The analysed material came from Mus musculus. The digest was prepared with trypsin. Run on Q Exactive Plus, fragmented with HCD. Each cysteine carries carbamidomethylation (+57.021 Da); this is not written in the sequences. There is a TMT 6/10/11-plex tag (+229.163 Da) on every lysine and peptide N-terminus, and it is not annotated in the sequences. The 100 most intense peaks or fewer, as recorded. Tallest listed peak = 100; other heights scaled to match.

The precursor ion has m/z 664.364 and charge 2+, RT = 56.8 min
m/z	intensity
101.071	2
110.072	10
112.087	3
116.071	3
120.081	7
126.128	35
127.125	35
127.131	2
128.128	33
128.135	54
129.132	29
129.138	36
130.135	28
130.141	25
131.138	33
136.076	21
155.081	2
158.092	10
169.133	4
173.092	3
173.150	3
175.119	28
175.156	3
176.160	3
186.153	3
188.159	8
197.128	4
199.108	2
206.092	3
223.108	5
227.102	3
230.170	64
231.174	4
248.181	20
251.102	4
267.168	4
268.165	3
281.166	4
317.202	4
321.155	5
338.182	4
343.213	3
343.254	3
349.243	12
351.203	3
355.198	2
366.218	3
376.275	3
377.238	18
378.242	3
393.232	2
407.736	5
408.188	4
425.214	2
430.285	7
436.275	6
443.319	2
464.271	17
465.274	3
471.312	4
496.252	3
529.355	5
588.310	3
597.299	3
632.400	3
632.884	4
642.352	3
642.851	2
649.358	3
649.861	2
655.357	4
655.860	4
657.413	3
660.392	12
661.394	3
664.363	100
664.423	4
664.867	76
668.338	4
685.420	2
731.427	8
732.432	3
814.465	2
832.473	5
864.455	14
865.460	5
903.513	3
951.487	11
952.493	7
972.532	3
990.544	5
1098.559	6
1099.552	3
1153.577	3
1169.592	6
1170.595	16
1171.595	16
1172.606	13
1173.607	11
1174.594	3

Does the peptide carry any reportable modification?
No, there is none to report.

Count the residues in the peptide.
It has 10 residues.

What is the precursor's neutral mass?
In daltons, 1326.713, from (m/z − 1.00728) × 2.

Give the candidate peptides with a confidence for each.
1) FSPVATASYR (confidence 0.99)

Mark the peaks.
mz,ion
112.09,immonium R-NH3
120.08,immonium F
126.13,reporter
127.13,reporter
127.13,reporter
128.13,reporter
128.14,reporter
129.13,reporter
129.14,reporter
130.14,reporter
130.14,reporter
131.14,reporter
136.08,immonium Y
155.08,AT-H2O internal
158.09,y1-NH3
169.13,PV-CO internal
173.09,AT internal
175.12,y1
197.13,PV internal
223.11,SY-CO internal
230.17,intact tag
231.17,intact tag 13C
251.10,SY internal
268.17,PVA internal
321.16,y2-NH3
338.18,y2
349.24,a1
355.20,SPVA internal
377.24,b1
378.24,b1 13C
408.19,y3-NH3
425.21,y3
436.28,a2
464.27,b2
465.27,b2 13C
496.25,y4
597.30,y5
632.40,a4
655.36,precursor-H2O^2
655.86,precursor-H2O^2 13C
660.39,b4
661.39,b4 13C
664.36,precursor^2
664.87,precursor^2 13C
668.34,y6
731.43,b5
732.43,b5 13C
814.47,b6-H2O
832.47,b6
864.46,y8
865.46,y8 13C
903.51,b7
951.49,y9
952.49,y9 13C
972.53,b8-H2O
990.54,b8

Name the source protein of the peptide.
DNA-directed RNA polymerases I and III subunit RPAC1 (Polr1c, P52432), residues 225 to 234.

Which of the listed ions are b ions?
b1, b2, b4, b5, b6, b7 and b8.

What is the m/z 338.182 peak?
Peak m/z 338.182 -> y2: the last 2 residues (YR), charge 1+.

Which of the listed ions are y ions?
y1, y2, y3, y4, y5, y6, y8 and y9.